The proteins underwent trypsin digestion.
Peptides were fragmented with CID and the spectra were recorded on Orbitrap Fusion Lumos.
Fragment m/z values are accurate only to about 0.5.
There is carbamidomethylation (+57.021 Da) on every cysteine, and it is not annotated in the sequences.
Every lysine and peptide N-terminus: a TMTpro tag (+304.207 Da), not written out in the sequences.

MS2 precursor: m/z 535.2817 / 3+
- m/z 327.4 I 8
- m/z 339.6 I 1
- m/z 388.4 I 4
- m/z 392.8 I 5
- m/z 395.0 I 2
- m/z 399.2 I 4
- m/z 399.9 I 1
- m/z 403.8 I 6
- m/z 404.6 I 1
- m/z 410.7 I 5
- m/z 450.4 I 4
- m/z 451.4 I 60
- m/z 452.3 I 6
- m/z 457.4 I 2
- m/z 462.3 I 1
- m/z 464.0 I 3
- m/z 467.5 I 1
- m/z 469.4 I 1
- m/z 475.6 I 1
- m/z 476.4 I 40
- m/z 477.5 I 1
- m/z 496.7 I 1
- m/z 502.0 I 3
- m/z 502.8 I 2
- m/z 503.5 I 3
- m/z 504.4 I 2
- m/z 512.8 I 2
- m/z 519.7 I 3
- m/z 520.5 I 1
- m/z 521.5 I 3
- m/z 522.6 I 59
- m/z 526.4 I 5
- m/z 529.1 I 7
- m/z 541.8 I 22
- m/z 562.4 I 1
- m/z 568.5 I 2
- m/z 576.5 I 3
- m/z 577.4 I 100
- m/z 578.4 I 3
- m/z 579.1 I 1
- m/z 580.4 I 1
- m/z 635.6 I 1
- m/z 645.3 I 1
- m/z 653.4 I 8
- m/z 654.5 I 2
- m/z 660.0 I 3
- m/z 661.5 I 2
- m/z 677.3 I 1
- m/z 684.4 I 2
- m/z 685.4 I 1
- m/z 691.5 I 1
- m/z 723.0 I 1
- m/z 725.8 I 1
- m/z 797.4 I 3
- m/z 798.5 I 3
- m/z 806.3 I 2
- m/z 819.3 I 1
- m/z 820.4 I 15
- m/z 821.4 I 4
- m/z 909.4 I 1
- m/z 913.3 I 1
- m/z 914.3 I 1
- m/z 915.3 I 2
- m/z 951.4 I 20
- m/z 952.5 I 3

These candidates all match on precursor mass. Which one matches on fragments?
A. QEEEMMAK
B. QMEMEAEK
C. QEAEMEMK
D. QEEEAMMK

The answer is A. Count the b and y ions that match: 12 for A, 3 for B, 3 for C and 8 for D.

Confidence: 0.99
Fragment matches:
| m/z | ion |
|---|---|
| 577.4 | b7^2 |
| 451.4 | y1 |
| 522.6 | y2 |
| 476.4 | b5^2 |
| 541.8 | b6^2 |
| 951.4 | b5 |
| 820.4 | b4 |
| 653.4 | y3 |
| 327.4 | y3^2 |
| 452.3 | y1 M+1 |
| 410.7 | b4^2 |
| 392.8 | y4^2 |
| 821.4 | b4 M+1 |
| 952.5 | b5 M+1 |
| 654.5 | y3 M+1 |